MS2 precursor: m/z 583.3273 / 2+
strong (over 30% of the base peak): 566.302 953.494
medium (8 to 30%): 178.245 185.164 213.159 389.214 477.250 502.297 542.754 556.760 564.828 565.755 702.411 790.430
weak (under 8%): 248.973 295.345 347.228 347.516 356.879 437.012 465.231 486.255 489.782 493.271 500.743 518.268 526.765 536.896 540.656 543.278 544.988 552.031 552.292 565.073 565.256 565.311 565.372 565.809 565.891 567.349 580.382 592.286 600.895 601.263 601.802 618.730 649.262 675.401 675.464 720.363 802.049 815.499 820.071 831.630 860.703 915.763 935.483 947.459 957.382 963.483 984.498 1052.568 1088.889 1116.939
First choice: IVYDTGGLSIK, 99%
Modified residues: none | Chemical formula: C53H88N12O17 | Theoretical neutral mass: 1164.6390 Da | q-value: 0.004 | Protein: Probable aminopeptidase NPEPL1 (NPEPL1, Q8NDH3) | Position in protein: 262-272 | Organism: Homo sapiens | Measured neutral mass: 1164.640 Da | Residues the ladder does not order: T5-L8, S9-K11
Fragment annotation:
mz,ion
953.494,y9
790.430,y8
213.159,b2
477.250,y9 2+
185.164,a2
347.228,y3
1052.568,y10
518.268,y10-NH3 2+
935.483,y9-H2O
675.401,y7
Probably co-isolated: STYISILNQK, 2+, precursor 583.83. Ions: y3 389.214, b4 465.231, y4 502.297, y6 702.411, y7 815.499

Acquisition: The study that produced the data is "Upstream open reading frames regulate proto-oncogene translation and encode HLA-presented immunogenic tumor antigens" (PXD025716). Sample from Homo sapiens. Digestion: none; peptides measured without protease treatment. For these spectra the fragmentation method was CID.